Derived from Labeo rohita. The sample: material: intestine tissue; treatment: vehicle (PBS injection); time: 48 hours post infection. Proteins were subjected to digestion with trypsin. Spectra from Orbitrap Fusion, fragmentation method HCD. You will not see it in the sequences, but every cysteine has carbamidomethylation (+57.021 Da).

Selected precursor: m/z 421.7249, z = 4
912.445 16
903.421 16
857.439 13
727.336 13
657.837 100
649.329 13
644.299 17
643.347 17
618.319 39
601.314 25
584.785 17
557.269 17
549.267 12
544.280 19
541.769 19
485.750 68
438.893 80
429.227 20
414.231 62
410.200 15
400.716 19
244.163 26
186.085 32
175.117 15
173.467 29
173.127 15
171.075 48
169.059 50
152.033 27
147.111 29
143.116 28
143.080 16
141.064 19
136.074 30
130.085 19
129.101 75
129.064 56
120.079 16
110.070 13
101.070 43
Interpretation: GAAGLP[Oxidation]GLKGDRGDQGAK [tentative, 40%]
Precursor neutral mass: 1682.870 Da
Fragment annotation:
ion	m/z
a2	101.070
b2	129.064
y1-18	129.101
y1-17	130.085
y1	147.111
int(LKGD)	414.231
y13^3	438.893
y12^2	601.314
y13-17^2	649.329
y13^2	657.837
y9	903.421